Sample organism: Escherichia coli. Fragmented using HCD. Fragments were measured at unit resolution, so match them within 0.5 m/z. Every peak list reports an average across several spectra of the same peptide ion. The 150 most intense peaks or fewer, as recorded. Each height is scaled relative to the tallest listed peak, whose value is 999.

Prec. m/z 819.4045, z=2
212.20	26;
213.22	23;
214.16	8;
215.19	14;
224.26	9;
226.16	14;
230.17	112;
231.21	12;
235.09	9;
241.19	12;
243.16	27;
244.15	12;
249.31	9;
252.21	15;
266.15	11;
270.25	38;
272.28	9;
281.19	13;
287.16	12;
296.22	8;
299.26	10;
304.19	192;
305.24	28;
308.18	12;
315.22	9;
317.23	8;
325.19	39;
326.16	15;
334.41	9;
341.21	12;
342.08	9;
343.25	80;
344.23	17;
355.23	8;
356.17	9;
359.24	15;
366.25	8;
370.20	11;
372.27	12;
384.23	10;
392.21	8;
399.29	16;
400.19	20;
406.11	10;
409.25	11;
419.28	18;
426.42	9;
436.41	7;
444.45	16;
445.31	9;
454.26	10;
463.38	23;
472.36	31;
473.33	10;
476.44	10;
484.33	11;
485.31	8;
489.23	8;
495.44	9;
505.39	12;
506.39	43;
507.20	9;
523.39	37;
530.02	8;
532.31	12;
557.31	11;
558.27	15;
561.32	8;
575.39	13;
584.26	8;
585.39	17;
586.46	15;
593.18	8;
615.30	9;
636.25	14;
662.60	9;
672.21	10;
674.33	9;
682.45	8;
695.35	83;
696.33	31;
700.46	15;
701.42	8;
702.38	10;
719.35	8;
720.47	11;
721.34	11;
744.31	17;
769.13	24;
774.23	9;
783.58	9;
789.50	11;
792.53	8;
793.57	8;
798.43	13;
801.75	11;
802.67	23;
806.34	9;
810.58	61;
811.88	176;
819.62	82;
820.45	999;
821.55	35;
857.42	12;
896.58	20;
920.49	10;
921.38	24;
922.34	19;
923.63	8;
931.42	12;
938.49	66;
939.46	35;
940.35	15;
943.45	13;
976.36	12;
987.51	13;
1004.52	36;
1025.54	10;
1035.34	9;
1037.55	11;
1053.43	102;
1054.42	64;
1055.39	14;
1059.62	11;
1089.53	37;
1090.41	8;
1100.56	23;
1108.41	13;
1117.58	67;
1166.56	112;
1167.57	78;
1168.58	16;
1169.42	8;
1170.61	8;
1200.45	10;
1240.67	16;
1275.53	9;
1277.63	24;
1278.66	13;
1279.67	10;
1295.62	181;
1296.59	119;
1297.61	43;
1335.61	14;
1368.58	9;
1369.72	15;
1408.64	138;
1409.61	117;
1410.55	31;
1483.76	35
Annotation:
- y2 +ER, 304.19
- y3 +D, 419.28
- y4 +I, 532.31
- y5 +Y, 695.35
- y7 +QD, 938.49
- y8 +D, 1053.43
- y9 +L, 1166.56
- y10 +E, 1295.62
- y11 +I, 1408.64
- y12++ +K, 769.13
- b2 +TK, 230.17
- b3 +I, 343.25
- b4 +E, 472.36
- b5 +L, 585.39
- b6 +D, 700.46
- b8 +QD, 943.45
- y2-NH3, 287.16
- y7-H2O, 920.49
- y7-NH3, 921.38
- y10-H2O, 1277.63
- b2-H2O, 212.20
- b3-H2O, 325.19
- b4-H2O, 454.26
- b6-H2O, 682.45
- b9-NH3, 1089.53
- a3, 315.22
- a5, 557.31
- p-H2O++, 810.58
- b4 iso1, 473.33
- y5 iso1, 696.33
- b6 iso1, 701.42
- y7 iso1, 939.46
- y8 iso1, 1054.42
- b9-NH3 iso1, 1090.41
- y9 iso1, 1167.57
- y10-H2O iso1, 1278.66
- y10 iso1, 1296.59
- y11 iso1, 1409.61
Peptide call: TKIELDQDYIDER [99%]
Mods: none
Formula: C70H112N18O27
Calculated mass: 1636.7944 Da
Matched intensity: 41%
Bonds covered: 10 of 12
Protein match: tRNA/tmRNA (uracil-C(5))-methyltransferase (trmA, P23003)
Protein positions: 159-171
Residues the ladder does not order: Q7-D8, E12-R13